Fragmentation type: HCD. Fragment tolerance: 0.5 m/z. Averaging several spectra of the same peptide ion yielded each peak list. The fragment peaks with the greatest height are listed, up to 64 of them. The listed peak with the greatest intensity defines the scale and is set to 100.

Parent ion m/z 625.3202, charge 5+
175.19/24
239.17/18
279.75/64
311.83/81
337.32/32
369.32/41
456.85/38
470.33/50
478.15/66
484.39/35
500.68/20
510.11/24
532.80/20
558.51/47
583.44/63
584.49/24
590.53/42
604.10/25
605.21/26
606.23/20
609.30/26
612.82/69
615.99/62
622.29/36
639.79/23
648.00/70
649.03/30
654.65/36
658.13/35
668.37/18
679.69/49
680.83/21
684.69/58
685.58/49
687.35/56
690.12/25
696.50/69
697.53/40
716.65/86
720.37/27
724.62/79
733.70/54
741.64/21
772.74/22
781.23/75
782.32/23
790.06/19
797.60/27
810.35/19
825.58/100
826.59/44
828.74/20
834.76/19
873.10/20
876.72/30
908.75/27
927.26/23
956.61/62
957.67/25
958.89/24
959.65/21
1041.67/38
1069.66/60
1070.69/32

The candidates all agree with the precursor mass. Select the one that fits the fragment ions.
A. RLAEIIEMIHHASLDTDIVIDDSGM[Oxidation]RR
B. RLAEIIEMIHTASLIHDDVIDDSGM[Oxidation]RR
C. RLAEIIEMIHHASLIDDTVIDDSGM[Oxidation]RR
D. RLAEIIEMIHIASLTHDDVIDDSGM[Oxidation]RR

Best fit: B

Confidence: firm, 99%
Identified fragments:
y1: 175.19
y5^2: 311.83
b4: 470.33
y9^2: 532.80
b5: 583.44
b5 M+1: 584.49
y10^2: 590.53
b10^2: 604.10
y5: 622.29
y17^3: 639.79
y11^2: 648.00
b11^2: 654.65
b18^3: 687.35
b12^2: 690.12
b6: 696.50
b6 M+1: 697.53
y6-NH3 or b19^3: 720.37
b13^2: 733.70
y13^2: 772.74
b14^2: 790.06
b7: 825.58
b7 M+1: 826.59
b22^3: 834.76
y15^2: 873.10
y16^2: 908.75
b8: 956.61
b8 M+1: 957.67
b9: 1069.66
b9 M+1: 1070.69